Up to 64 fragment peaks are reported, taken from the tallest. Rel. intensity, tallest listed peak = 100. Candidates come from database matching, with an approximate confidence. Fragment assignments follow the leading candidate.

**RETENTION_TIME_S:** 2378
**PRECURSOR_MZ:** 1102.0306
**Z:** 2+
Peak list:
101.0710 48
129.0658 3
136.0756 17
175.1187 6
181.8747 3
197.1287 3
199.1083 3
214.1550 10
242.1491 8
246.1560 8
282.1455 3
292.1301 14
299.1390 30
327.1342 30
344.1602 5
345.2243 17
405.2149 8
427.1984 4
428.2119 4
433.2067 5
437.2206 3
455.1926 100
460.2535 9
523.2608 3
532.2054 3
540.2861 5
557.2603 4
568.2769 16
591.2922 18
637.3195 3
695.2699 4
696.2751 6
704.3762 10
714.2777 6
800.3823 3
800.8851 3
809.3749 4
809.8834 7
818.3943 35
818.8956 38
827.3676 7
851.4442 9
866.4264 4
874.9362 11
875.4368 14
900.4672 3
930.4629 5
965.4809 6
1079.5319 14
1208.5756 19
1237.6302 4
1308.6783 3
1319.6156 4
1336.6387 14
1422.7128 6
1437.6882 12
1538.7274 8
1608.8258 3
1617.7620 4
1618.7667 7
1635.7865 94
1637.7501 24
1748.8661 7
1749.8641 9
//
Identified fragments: 175.1187: y1 +R | 246.1560: y2 +A | 345.2243: y3 +V | 460.2535: y4 +D | 591.2922: y5 +M | 704.3762: y6 +I | 851.4442: y7 +F | 965.4809: y8 +N | 1079.5319: y9 +N | 1208.5756: y10 +E | 1336.6387: y11 +Q | 1437.6882: y12 +T | 1538.7274: y13 +T | 1635.7865: y14 +P | 818.3943: y14²⁺ | 1748.8661: y15 +L | 874.9362: y15²⁺ | 327.1342: b2 +YY | 455.1926: b3 +Q | 568.2769: b4 +L | 1319.6156: y11-NH3 | 1617.7620: y14-H2O | 1618.7667: y14-NH3 | 809.8834: y14-NH3²⁺ | 866.4264: y15-NH3²⁺ | 299.1390: a2 | 427.1984: a3 | 540.2861: a4 | 199.1083: internal PT | 214.1550: internal QL-CO | 242.1491: internal QL | 292.1301: internal YQ | 405.2149: internal YQL | 428.2119: internal PTTQ | 557.2603: internal PTTQE | 101.0710: imm(Q) | 136.0756: imm(Y) | 818.8956: y14²⁺ iso1 | 875.4368: y15²⁺ iso1 | 1749.8641: y15 iso1
What it could be:
#1 YYQLPTTQENNFIMDVAR: 99%
Mass error: +2.3 ppm; Explained intensity: 86%; Taxon: Cellulophaga lytica; Observed mass: 2202.047 Da

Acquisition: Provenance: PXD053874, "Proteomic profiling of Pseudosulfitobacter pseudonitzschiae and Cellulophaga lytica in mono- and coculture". The study's record names Cellulophaga lytica and Pseudosulfitobacter pseudonitzschiae. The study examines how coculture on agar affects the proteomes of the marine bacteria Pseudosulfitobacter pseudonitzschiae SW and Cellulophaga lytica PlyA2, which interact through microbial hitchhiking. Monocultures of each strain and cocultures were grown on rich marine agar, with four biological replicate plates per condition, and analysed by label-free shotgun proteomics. Experimental condition: material: cells from agar colonies; medium: RMAR agar (1.2% agar). Proteins were cut into peptides with trypsin. Setup: Orbitrap Exploris 480, HCD.